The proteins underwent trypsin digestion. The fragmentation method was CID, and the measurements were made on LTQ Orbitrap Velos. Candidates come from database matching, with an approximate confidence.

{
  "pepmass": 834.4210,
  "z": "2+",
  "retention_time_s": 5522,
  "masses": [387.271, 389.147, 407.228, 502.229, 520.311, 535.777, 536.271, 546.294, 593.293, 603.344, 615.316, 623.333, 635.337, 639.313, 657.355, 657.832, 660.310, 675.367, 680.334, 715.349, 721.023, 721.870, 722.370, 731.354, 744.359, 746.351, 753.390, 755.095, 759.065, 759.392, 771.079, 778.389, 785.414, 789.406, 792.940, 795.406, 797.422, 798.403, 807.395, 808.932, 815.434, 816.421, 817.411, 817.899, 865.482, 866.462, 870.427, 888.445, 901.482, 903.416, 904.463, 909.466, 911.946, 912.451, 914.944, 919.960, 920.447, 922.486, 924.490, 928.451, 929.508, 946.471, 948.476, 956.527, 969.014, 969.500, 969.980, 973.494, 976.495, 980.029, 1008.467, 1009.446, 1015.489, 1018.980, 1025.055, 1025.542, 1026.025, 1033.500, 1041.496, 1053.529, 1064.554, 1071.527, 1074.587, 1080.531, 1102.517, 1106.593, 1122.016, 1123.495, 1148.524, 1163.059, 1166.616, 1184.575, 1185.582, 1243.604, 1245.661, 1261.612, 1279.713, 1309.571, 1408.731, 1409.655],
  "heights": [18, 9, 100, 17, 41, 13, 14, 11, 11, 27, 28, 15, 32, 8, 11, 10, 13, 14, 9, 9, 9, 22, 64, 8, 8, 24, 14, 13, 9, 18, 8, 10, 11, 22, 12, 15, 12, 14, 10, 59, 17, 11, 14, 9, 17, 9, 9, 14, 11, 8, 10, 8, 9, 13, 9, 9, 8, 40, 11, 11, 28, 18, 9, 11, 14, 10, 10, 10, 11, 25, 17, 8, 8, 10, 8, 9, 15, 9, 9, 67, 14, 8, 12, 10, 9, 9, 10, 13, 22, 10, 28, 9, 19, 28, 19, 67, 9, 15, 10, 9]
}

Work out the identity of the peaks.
{"407.228": "y3+", "520.311": "y4+", "635.337": "y5+", "722.370": "y6+", "922.486": "y8+", "1053.529": "y9+", "1166.616": "y10+", "1408.731": "y12+", "389.147": "b3+", "502.229": "b4+", "615.316": "b5+", "746.351": "b6+", "946.471": "b8+", "1033.500": "b9+", "1148.524": "b10+", "1261.612": "b11+", "928.451": "b8-H2O+", "1015.489": "b9-H2O+", "1243.604": "b11-H2O+"}

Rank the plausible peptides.
MQELIMSLSDLPYK 0.99